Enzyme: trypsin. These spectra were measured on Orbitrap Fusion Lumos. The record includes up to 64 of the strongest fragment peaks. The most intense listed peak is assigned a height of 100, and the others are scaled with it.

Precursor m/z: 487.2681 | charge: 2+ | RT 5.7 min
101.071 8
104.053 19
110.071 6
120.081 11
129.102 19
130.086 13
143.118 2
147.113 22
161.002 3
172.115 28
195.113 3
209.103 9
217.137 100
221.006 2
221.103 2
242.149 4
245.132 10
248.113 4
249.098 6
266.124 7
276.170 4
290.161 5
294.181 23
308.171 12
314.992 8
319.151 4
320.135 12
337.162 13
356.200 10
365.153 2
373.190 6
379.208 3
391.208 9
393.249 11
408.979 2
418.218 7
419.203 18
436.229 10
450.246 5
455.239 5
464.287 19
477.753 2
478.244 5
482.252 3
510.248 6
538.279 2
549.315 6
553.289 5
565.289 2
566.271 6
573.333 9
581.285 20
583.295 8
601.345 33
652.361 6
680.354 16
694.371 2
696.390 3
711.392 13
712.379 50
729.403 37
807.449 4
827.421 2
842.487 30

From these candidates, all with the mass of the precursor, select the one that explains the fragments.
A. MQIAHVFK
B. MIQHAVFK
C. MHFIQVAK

B, i.e. MIQHAVFK. Per candidate, the matched b and y ions number 9 for A, 13 for B and 3 for C.

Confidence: confident
Annotated peaks: 101.071: Q immonium | 104.053: M immonium | 110.071: H immonium | 120.081: F immonium | 129.102: y1-H2O | 130.086: y1-NH3 | 147.113: y1 | 209.103: int(HA) | 217.137: a2 | 242.149: int(IQ) | 245.132: b2 | 266.124: int(QH) | 276.170: y2-H2O | 294.181: y2 | 308.171: int(HAV) | 337.162: int(QHA) | 373.190: b3 | 379.208: int(IQH) | 393.249: y3 | 436.229: int(QHAV) | 450.246: int(IQHA) | 455.239: int(HAVF) | 464.287: y4 | 482.252: a4 | 510.248: b4 | 553.289: a5 | 581.285: b5 | 601.345: y5 | 652.361: a6 | 680.354: b6 | 712.379: y6-NH3 | 729.403: y6 | 827.421: b7 | 842.487: y7